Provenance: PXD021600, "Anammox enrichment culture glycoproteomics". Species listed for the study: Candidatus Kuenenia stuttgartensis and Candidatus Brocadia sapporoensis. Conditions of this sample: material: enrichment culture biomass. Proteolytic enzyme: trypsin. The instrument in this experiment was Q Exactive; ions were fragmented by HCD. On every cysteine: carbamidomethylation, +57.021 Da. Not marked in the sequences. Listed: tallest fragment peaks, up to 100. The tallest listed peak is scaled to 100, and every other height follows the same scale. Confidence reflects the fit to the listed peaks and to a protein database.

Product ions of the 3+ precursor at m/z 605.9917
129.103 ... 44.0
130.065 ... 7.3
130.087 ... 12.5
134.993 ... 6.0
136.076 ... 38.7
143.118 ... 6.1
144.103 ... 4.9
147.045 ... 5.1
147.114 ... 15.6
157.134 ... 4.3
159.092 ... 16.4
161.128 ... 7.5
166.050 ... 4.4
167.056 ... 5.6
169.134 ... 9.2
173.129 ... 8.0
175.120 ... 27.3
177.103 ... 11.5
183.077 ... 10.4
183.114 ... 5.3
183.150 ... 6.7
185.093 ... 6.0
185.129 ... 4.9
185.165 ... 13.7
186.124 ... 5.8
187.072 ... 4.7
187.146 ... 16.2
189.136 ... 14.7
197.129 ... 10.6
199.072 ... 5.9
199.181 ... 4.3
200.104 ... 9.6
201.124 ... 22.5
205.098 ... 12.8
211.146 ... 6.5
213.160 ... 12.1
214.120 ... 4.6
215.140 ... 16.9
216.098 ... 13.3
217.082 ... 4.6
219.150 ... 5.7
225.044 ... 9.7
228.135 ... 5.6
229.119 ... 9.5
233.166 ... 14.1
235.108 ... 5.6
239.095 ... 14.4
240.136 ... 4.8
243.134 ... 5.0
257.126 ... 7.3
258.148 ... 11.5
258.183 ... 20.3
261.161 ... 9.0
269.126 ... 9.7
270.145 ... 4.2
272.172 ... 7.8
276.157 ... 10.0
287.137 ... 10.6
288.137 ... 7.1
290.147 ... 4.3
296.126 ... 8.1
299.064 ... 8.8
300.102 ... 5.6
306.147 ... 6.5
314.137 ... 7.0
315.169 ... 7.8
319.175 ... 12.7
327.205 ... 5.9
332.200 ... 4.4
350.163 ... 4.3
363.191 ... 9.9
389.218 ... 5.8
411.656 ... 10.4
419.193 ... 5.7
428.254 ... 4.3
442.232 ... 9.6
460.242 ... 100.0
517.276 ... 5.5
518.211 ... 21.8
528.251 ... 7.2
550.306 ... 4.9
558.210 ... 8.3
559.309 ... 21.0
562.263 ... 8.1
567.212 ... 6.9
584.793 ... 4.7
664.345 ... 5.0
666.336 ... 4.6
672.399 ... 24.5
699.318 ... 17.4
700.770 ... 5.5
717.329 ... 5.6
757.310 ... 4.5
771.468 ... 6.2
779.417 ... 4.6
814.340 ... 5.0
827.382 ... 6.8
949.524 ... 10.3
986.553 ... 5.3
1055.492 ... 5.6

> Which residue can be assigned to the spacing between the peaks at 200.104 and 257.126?
Observed 57.022, residue mass 57.021, matched to glycine (G).

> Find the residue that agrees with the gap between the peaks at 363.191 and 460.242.
The separation is 97.051, consistent with proline (P) at residue mass 97.053.

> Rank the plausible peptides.
AQGMESLITNVLVPSEK (99%)

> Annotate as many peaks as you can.
ion	m/z
y1-H2O	129.103
y1-NH3	130.087
y1	147.114
b2-NH3	183.077
b2	200.104
b3	257.126
y2-H2O	258.148
y2	276.157
internal PSE-H2O	296.126
internal PSE	314.137
internal TNV	315.169
internal NVL	327.205
y3	363.191
internal ITNV	428.254
y4-H2O	442.232
y4	460.242
y5	559.309
y6	672.399
b7-H2O	699.318
b7	717.329
y7	771.468
y9	986.553
Probably co-isolated: LKVAGYSNSSFVIDLQHQDGSR, 4+, precursor 606.06. Ions: y1 175.120, y3 319.175, y5 562.263, y7 827.382, y9 1055.492